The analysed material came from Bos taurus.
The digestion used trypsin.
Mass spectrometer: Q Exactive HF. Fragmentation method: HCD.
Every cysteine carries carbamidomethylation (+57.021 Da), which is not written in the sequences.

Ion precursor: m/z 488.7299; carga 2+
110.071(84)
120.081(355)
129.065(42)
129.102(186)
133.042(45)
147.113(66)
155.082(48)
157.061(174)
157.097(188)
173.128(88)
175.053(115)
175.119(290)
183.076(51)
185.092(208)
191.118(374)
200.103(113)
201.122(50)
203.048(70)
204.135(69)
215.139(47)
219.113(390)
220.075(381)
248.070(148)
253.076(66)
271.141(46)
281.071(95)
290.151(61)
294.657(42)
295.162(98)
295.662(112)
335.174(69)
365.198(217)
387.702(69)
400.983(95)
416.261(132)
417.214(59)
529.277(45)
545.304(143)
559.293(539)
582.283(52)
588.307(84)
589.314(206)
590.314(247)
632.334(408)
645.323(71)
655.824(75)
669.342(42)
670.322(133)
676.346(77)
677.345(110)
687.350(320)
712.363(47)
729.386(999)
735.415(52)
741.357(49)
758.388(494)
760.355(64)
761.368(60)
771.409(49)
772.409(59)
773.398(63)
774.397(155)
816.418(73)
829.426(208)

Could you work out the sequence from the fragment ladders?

In neutral form, the 2+ precursor at m/z 488.7299 has a mass of 975.445 Da.

The y-ion series, read from the C-terminus, with a start of 19.018 (water plus a proton):
y1 175.119: +156.101 = R
y? 416.261: +241.142 = a gap that could be L/I + Q
y? 545.304: +129.043 = E
y? 632.334: +87.030 = S
y? 729.386: +97.052 = P
y? 816.418: +87.032 = S
Gap from the last y ion to MH+: 160.03 = C(+57.02)

Sequence with mass gaps: CSPSE<gap 241.142>R.

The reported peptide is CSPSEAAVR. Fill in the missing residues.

- AAV: calculated 241.143, observed 241.142
Its calculated mass is 975.444 Da, and the precursor gives 975.445.

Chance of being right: 99%
Fragment matches: y1+ = 175.119, y4+ = 416.261, y5+ = 545.304, y6+ = 632.334, y7+ = 729.386, y7++ = 365.198, y8+ = 816.418, b2+ = 248.070, y7-NH3+ = 712.363, a1+ = 133.042, a2+ = 220.075